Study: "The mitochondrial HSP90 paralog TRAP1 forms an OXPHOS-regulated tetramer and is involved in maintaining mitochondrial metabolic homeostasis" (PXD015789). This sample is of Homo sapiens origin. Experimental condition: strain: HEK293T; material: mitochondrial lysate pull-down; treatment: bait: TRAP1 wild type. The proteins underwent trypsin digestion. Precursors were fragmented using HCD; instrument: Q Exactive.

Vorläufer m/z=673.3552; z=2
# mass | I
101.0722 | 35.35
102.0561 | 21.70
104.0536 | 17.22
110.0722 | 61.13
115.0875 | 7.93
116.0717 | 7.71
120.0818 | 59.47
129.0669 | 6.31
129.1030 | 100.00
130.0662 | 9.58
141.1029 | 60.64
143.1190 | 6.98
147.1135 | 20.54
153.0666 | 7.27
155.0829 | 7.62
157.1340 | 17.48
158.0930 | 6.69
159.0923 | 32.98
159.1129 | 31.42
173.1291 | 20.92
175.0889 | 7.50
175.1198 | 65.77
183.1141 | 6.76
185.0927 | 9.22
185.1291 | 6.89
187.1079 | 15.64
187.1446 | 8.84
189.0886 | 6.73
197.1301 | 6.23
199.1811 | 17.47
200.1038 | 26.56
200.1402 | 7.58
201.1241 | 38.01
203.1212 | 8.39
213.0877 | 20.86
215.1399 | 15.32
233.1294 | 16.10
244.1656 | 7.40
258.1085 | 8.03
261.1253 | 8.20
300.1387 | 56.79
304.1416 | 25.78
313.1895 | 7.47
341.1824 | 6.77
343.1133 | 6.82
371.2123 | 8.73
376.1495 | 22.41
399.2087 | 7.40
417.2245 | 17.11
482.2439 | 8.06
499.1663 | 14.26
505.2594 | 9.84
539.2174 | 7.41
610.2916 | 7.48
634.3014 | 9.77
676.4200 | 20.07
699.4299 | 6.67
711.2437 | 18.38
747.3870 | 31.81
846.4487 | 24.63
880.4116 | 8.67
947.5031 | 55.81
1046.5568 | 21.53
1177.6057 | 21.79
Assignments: y1 = 175.1198 | a2 = 141.1029 | b3 = 300.1387 | y9 = 947.5031 | y7 = 747.3870 | int(GAA) = 200.1038 | y8 = 846.4487 | y11 = 1177.6057 | Imm-E = 102.0561 | Imm-M = 104.0536 | y5 = 505.2594 | y6 = 634.3014 | a4 = 371.2123 | b5-H2O = 482.2439 | b4 = 399.2087 | y1-NH3 = 158.0930
Proposed sequence: PAMVTVLEMGAAR
Estimated probability: 0.99
Other contenders: none
Formula: C57H100N16O17S2
Theoretical neutral mass: 1344.6894 Da
Matched intensity: 34%
Bond coverage: 8 of 12
Protein: Heat shock protein 75 kDa, mitochondrial (TRAP1, Q12931)
Protein positions: 607-619
Precursor neutral mass: 1344.696 Da
Cleavage: one end was not made by the enzyme
Order not fixed by the main ion series: P1-A2, M9-A12